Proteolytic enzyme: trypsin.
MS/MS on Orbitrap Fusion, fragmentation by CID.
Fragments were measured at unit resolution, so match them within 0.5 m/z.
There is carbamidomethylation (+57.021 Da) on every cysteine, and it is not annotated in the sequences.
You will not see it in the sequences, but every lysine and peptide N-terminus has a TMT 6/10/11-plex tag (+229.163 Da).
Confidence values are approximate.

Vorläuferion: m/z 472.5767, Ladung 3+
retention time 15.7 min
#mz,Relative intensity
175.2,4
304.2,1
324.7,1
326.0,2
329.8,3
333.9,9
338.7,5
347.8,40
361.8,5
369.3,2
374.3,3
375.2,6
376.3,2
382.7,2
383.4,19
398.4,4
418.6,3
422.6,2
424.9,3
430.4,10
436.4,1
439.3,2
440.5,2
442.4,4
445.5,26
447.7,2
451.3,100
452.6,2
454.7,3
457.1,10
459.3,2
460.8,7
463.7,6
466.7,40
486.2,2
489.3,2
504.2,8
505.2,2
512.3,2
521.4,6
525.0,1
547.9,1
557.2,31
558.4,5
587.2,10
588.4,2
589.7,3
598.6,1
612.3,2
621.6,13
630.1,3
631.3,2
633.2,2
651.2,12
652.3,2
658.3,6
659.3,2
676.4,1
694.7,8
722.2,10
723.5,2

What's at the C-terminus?
Arginine, i.e. R.

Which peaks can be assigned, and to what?
mz,ion
175.2,y1
347.8,b4++
361.8,y6++
375.2,y3
383.4,b5++
430.4,y7++
442.4,b2
457.1,b6++
466.7,p-H2O+++
504.2,y4
505.2,y4 isotope
521.4,b7++
557.2,b3 or b8++
621.6,b9++
651.2,y5
652.3,y5 isotope
722.2,y6

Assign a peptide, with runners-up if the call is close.
#1 VLDHAM(ox)EAER (confidence 0.99)

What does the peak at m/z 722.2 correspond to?
The signal at m/z 722.2 is annotated y6: the last 6 residues (AMEAER), charge 1+.

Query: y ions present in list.
y1, y3, y4, y5, y6 and y7.

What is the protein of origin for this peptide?
Spectrin beta chain, non-erythrocytic 2 (SPTBN2, O15020), residues 296 to 305.

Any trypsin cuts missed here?
Count: 0.